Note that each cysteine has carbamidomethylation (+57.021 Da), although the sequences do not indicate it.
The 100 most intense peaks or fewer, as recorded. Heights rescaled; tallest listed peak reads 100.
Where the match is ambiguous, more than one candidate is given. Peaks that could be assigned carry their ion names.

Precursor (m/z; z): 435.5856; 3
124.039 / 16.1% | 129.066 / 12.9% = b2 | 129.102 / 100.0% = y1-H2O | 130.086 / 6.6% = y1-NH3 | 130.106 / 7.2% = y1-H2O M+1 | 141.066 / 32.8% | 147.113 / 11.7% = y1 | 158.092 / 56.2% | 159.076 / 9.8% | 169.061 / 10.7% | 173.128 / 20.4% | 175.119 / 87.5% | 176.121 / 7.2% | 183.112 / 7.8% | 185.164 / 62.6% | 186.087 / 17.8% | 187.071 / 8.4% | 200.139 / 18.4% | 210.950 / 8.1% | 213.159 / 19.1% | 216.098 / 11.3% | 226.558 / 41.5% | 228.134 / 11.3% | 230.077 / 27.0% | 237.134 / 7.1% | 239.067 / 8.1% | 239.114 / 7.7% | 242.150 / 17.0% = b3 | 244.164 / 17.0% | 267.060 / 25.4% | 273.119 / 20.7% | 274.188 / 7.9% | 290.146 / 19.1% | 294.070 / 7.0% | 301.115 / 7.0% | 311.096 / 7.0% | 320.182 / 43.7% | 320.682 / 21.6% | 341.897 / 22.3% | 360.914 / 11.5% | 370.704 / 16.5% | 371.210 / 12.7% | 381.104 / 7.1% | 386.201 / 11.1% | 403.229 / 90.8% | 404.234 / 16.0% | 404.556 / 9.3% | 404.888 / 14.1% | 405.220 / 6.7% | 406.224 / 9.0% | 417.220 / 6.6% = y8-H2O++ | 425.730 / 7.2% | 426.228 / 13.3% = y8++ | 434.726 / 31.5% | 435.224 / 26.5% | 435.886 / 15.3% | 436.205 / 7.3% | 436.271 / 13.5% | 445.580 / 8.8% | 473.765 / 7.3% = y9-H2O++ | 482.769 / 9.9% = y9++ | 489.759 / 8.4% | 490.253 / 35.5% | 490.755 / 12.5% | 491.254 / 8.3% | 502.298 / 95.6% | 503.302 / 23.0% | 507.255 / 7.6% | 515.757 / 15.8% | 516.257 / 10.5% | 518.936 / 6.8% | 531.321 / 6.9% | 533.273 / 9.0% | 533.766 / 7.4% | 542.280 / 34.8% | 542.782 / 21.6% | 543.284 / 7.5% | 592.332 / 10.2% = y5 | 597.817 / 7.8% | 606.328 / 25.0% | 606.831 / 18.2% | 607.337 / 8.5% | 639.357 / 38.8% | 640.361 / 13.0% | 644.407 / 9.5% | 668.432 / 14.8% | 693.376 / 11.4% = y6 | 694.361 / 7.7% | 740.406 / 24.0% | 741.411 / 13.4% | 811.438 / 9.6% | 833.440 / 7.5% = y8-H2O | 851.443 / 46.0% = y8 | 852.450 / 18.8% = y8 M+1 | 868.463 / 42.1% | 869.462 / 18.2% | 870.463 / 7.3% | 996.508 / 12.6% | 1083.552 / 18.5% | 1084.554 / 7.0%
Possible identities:
* GAIVIGTTSTKEK (very likely, 90%)
Modifications: none; Mass error: +0.2 ppm; Explained intensity: 15%; Backbone bonds with an ion: 7 of 12; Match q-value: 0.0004

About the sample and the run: The sample derives from Fomitopsis pinicola. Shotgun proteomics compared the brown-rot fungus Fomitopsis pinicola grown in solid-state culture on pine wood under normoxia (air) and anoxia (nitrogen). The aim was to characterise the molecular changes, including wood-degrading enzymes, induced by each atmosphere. Protein cleavage by trypsin. These spectra were measured on Orbitrap Exploris 480.